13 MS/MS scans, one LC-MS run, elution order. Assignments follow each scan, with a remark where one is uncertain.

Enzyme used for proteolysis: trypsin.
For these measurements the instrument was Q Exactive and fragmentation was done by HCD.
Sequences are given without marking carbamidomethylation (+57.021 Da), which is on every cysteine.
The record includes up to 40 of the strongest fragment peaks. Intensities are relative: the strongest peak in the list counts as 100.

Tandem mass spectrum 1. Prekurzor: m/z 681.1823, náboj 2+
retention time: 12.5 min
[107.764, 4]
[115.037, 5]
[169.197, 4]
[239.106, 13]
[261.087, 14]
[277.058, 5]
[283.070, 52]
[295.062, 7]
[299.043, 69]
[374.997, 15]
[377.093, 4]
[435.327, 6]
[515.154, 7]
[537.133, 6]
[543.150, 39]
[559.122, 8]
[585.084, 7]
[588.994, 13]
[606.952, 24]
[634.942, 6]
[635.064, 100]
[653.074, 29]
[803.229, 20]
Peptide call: unidentified

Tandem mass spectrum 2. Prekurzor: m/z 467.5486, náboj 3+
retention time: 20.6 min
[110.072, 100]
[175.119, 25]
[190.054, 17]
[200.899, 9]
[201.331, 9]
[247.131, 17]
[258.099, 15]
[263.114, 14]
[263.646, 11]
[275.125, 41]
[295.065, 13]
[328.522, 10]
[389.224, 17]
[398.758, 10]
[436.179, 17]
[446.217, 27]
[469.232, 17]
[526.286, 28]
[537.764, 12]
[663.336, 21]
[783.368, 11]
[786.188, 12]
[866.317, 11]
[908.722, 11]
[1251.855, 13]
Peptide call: not identified

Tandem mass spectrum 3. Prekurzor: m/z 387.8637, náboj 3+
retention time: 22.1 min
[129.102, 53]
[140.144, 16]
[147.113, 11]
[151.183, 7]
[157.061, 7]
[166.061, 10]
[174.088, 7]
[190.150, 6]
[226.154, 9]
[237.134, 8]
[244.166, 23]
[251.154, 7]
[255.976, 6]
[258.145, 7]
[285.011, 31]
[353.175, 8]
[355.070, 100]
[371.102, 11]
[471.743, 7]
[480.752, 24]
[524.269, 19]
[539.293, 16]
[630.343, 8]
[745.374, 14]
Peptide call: NSSKDEEKPK
P(correct): 0.99
Not ruled out: none
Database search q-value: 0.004
Peak labels:
129.102 y1-H2O
147.113 y1
174.088 a2
226.154 y2-H2O
244.166 y2
251.154 y4++
471.743 y8-H2O++
480.752 y8++
524.269 y9++
630.343 y5
745.374 y6

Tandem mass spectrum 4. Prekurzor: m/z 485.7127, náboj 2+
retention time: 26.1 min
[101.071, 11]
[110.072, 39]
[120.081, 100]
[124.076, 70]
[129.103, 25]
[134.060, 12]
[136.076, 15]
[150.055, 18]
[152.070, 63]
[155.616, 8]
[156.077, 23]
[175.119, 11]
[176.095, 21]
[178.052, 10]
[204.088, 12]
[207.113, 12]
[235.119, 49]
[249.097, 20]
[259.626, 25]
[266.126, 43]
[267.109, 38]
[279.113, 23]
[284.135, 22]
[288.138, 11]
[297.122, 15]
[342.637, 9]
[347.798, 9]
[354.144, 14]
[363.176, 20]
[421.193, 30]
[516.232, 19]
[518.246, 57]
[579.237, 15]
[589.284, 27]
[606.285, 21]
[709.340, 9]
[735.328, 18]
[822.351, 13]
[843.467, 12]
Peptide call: unassigned

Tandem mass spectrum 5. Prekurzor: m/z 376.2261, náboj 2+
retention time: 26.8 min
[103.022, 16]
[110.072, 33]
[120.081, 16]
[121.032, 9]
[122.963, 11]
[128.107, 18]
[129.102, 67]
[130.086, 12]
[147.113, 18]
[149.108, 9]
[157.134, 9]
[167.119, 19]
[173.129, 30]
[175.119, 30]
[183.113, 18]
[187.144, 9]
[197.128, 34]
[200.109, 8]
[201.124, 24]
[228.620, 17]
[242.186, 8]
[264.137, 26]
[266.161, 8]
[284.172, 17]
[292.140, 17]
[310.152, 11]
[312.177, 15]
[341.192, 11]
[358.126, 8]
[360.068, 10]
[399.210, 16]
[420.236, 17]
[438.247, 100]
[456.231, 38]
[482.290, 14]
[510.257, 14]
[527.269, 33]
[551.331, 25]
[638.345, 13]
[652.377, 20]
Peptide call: VTIPGHK
P(correct): 0.98
Not ruled out: none
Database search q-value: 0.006
Peak labels:
110.072 immonium H
129.102 y1-H2O
130.086 y1-NH3
147.113 y1
173.129 a2
183.113 b2-H2O
201.124 b2
266.161 y2-H2O
284.172 y2
292.140 PGH internal
341.192 y3
420.236 y4-H2O
438.247 y4
551.331 y5
652.377 y6

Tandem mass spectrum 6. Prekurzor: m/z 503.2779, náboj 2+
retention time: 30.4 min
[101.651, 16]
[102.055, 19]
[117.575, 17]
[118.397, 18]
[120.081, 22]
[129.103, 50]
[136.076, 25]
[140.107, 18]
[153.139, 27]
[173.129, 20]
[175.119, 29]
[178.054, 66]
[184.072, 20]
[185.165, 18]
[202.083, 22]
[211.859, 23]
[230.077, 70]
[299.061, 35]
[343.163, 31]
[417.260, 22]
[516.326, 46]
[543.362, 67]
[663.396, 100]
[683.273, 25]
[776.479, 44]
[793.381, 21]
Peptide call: NDLFVNRK
P(correct): 0.85
Not ruled out: none
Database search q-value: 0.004
Peak labels:
120.081 immonium F
129.103 y1-H2O
202.083 a2
230.077 b2
343.163 b3
417.260 y3
516.326 y4
663.396 y5
776.479 y6

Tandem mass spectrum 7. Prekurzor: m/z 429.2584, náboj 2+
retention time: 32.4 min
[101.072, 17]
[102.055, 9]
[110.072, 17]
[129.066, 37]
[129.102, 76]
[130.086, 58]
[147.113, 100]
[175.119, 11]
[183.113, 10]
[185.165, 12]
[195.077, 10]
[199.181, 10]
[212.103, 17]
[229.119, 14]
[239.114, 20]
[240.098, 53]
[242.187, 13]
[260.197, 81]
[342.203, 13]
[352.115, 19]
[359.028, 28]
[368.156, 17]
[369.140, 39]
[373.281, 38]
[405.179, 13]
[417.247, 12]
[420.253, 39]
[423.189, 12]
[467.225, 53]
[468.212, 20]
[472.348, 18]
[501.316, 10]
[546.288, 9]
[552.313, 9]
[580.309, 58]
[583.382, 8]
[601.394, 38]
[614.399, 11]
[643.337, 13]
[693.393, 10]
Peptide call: QQEVILK
P(correct): 0.95
Not ruled out: none
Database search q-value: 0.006
Peak labels:
101.072 a1
102.055 immonium E
129.102 y1-H2O
130.086 y1-NH3
147.113 y1
229.119 EV internal
239.114 b2-H2O
240.098 b2-NH3
242.187 y2-H2O
260.197 y2
342.203 EVI internal
368.156 b3-H2O
369.140 b3-NH3
373.281 y3
420.253 prec-H2O++
467.225 b4-H2O
468.212 b4-NH3
472.348 y4
580.309 b5-H2O
583.382 y5-H2O
601.394 y5
693.393 b6-H2O

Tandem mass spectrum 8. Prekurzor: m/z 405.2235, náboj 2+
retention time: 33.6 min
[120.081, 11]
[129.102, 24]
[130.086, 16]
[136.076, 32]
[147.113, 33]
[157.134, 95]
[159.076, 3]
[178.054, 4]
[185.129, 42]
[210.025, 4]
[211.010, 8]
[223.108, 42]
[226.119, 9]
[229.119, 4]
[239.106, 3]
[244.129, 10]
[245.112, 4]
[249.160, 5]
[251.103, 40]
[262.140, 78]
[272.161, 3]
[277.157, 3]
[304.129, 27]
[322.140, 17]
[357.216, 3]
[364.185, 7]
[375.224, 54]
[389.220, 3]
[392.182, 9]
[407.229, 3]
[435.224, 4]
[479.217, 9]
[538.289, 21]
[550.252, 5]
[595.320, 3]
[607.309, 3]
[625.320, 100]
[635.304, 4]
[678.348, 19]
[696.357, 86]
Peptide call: LASYLDK
P(correct): 0.95
Not ruled out: none
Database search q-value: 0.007
Peak labels:
129.102 y1-H2O
130.086 y1-NH3
136.076 immonium Y
147.113 y1
157.134 a2
159.076 AS internal
185.129 b2
223.108 SY-CO internal
229.119 LD internal
244.129 y2-H2O
245.112 y2-NH3
249.160 YL-CO internal
251.103 SY internal
262.140 y2
272.161 b3
277.157 YL internal
304.129 ASY-H2O internal
322.140 ASY internal
357.216 y3-H2O
364.185 SYL internal
375.224 y3
392.182 YLD internal
407.229 a4
435.224 b4
479.217 SYLD internal
538.289 y4
607.309 y5-H2O
625.320 y5
678.348 y6-H2O
696.357 y6

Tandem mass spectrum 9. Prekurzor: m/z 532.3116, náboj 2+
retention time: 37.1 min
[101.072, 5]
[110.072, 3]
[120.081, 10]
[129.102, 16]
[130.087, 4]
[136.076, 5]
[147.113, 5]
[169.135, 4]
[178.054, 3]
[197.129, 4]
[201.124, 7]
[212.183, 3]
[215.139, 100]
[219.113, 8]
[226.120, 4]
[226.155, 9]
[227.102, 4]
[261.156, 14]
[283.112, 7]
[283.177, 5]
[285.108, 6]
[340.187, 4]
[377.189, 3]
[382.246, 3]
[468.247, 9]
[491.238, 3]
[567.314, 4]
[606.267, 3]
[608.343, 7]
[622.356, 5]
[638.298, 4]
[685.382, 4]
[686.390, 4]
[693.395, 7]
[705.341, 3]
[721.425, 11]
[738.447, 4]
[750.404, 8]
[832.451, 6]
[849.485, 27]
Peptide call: VGPKPELQPV
P(correct): 0.75
Not ruled out: none
Peak labels:
101.072 immonium Q
129.102 a2
197.129 y2-H2O
215.139 y2
226.120 QP internal
226.155 a3
227.102 PE internal
283.177 GPK internal
340.187 PEL internal
382.246 b4
468.247 PELQ internal
567.314 y5-H2O
608.343 b6
693.395 PKPELQ internal
721.425 b7
832.451 b8-NH3
849.485 b8

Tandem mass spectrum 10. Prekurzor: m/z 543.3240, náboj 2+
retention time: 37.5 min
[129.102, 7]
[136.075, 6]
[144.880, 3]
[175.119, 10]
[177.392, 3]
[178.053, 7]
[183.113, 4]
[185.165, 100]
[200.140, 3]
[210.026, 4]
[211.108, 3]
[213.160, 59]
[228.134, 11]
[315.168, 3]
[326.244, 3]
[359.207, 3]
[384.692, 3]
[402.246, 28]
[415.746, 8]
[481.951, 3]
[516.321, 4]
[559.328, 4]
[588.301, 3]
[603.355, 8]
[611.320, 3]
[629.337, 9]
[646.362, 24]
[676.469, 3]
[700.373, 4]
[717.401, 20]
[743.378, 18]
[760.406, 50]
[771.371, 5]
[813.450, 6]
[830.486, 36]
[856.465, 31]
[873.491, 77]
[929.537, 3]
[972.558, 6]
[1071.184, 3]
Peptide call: unidentified

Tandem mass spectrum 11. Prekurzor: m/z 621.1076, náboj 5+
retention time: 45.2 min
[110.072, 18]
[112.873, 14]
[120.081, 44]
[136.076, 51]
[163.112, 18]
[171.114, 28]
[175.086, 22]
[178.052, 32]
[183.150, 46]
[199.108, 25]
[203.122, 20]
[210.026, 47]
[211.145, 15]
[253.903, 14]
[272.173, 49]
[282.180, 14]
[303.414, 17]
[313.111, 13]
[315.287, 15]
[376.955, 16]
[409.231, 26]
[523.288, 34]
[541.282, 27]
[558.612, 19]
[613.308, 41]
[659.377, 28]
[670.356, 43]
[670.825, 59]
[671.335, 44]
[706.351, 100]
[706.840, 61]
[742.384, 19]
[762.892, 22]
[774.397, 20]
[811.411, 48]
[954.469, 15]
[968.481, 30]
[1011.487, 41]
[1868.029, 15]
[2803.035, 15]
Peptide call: unidentified

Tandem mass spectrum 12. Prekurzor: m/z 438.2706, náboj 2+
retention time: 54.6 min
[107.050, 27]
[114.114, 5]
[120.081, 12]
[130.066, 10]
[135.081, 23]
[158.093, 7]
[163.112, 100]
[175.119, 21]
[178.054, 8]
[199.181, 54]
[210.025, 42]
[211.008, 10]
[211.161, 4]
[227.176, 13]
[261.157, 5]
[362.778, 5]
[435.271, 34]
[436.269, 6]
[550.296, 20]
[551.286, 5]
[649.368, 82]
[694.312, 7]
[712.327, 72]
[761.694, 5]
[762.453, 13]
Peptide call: LIVDFLR
P(correct): 0.95
Not ruled out: none
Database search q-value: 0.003
Peak labels:
120.081 immonium F
158.093 y1-NH3
175.119 y1
199.181 a2
227.176 b2
435.271 y3
550.296 y4
649.368 y5
762.453 y6

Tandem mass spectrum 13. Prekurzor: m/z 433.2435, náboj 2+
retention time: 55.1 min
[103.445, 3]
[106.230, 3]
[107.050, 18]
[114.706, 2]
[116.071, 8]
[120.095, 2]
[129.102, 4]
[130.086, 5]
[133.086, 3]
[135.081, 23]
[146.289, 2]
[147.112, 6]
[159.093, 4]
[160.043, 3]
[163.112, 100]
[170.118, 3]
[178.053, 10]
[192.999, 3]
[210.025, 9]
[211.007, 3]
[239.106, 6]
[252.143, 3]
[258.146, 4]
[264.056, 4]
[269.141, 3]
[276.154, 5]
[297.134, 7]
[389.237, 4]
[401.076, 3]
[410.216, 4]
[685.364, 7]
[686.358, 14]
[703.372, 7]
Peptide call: unidentified